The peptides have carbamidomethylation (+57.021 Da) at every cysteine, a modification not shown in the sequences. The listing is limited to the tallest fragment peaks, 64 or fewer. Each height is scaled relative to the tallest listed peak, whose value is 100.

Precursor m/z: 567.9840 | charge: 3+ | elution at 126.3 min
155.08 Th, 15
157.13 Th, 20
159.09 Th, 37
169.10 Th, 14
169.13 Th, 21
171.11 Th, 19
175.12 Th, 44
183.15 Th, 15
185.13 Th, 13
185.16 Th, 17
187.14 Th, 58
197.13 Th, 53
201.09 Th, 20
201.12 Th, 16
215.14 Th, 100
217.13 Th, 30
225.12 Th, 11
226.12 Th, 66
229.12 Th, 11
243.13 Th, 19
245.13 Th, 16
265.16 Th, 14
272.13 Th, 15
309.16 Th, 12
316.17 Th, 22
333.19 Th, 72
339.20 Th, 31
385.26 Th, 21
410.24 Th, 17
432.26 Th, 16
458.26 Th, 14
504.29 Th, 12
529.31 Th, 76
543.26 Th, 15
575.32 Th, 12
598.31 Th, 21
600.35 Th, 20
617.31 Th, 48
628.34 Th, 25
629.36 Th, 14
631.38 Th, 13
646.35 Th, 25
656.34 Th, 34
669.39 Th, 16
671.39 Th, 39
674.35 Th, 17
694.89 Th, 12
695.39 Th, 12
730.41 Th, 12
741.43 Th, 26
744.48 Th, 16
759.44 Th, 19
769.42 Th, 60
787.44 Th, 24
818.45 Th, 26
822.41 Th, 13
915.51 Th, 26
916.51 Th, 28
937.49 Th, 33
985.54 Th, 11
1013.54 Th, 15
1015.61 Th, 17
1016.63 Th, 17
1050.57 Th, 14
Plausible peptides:
#1 AGAPLELIAQYPALM[+15.9949]K | 0.55
#2 something else | 0.45
Interpreted peaks: 410.24 [b5], 575.32 [y5], 694.89 [y12-17(2+)], 695.39 [y12-17(2+) 13C], 787.44 [y14(2+)], 937.49 [y8], 1050.57 [y9]

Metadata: Organisms in this study: Alteromonas macleodii and Ruegeria pomeroyi DSS-3. Experimental condition: strain: DSS-3; material: cells; medium: glucose + acetate. Protease for the digest: trypsin. The experiment used Orbitrap Fusion as its mass spectrometer.